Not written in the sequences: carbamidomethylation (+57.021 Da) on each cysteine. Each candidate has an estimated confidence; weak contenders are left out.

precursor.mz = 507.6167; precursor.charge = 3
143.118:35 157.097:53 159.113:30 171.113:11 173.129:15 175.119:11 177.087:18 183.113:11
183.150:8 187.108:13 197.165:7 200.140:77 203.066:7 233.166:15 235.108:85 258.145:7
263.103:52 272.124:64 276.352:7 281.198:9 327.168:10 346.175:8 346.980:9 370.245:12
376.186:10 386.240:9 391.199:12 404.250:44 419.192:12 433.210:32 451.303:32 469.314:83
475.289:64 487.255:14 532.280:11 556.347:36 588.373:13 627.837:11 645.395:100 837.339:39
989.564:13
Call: GVDFIGSTVGLAKVSA (secure)
Mods: none
Error: +2.4 ppm
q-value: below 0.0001
Protein: Disintegrin and metalloproteinase domain-containing protein 8 (Adam8, Q05910)
Protein positions: 288-303
Protein's organism: Mus musculus
Ion assignments: y7 = 645.395 | y5 = 475.289 | b3 = 272.124 | b2 = 157.097 | y4 = 404.250 | int DFIG = 433.210 | y2 = 177.087 | y11 = 989.564 | y6 = 588.373 | a4 = 391.199 | int GLAK = 370.245 | b4 = 419.192 | b5 = 532.280 | int DFI = 376.186 | y4-H2O = 386.240 | y3-H2O = 258.145

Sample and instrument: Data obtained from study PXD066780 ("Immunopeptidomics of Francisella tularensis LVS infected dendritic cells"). The study identifies MHC class II peptides from Francisella tularensis presented by mouse bone marrow-derived dendritic cells infected with the LVS strain or its dsbA deletion mutant, with lipopolysaccharide-stimulated uninfected cells as controls. It also compares the proteomes of in vitro cultured LVS and LVS dsbA mutant bacteria by label-free quantitation. Protease digestion: not performed. The mass spectrometer was Q Exactive.